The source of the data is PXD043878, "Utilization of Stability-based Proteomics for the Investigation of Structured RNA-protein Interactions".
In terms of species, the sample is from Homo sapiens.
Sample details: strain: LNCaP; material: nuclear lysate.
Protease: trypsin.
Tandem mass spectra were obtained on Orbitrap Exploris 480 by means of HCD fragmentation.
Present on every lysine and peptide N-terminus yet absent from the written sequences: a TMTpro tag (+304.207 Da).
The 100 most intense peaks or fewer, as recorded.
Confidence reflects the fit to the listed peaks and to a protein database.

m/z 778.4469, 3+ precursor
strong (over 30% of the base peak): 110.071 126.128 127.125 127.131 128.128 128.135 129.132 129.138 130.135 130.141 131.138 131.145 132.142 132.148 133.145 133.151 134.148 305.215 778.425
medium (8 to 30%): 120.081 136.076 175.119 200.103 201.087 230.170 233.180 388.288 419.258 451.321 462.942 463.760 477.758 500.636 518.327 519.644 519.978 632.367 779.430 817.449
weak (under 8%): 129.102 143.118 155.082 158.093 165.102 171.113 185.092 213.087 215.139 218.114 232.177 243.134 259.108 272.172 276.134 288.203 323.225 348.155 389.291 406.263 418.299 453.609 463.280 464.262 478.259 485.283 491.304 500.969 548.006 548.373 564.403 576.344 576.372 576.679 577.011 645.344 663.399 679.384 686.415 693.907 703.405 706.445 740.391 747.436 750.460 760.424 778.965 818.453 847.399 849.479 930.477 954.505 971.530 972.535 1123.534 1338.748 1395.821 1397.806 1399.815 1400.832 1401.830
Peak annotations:
y2	218.11
b1	419.26
b2	518.33
b3	632.37
b4	703.41
b5	760.42
b6	817.45
b7	954.51
b7²⁺	477.76
b8²⁺	693.91
y2-H2O	200.10
y2-NH3	201.09
y3-NH3	348.16
immonium H	110.07
immonium F	120.08
intact tag	305.22
reporter	126.13
reporter	127.13
reporter	127.13
reporter	128.13
reporter	128.14
reporter	129.13
reporter	129.14
reporter	130.14
reporter	130.14
reporter	131.14
reporter	131.15
reporter	132.14
reporter	132.15
reporter	133.15
reporter	133.15
reporter	134.15
b7²⁺ iso1	478.26
b6 iso1	818.45
Putative IDs:
1. NVNAGGHKLGLGLEFQA | 99%
Modified residues: only the fixed ones | Elemental formula: C92[13C]14H171N25[15N]4O29 | Share of listed intensity explained: 78% | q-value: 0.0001 | From protein: Non-selective voltage-gated ion channel VDAC1 (VDAC1, P21796) | Measured neutral mass: 2332.319 Da | Residues the ladder does not order: L9-F15, Q16-A17